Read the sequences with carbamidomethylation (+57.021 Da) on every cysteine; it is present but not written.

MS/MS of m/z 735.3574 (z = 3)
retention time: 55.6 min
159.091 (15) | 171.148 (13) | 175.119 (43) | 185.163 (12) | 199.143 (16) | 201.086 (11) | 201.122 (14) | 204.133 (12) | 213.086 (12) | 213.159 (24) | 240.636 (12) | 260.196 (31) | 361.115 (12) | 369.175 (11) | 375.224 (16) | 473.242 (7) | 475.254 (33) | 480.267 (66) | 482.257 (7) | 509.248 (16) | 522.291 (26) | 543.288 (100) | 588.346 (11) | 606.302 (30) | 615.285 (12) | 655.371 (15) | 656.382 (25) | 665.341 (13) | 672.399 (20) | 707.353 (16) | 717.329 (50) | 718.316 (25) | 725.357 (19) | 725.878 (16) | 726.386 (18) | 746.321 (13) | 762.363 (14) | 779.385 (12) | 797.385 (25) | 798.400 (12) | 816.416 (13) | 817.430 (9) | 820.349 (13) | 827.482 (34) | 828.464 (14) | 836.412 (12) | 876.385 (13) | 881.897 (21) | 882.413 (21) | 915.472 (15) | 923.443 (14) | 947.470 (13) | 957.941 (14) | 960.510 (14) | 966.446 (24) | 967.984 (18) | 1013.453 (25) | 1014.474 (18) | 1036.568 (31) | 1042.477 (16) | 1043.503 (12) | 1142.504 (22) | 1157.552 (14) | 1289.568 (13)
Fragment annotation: 175.119 [y1], 797.385 [y6], 1013.453 [y8], 1142.504 [y9], 1289.568 [y10], 881.897 [y14 2+], 201.086 [b2], 816.416 [b7], 915.472 [b8], 779.385 [y6-H2O], 522.291 [b5-NH3], 798.400 [b7-H2O]
Proposed peptide: EALKPYNVFESEEELNHR, fairly confident, 90%
Modified residues: none
Formula: C97H146N26O33
Calculated monoisotopic mass: 2203.0546 Da
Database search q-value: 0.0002
Protein match: Poly(A) polymerase (A0A7M7H6F6)
Protein's organism: Nasonia vitripennis
Precursor neutral mass: 2203.050 Da
Stretches of unproven order: E1-A2, L3-K4, P5-N7, S11-E12, E13-H17

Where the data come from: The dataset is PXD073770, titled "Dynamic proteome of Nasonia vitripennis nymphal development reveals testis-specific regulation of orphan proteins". Organism of origin: Nasonia vitripennis. Enzyme: trypsin. The measurements were made on Q Exactive HF.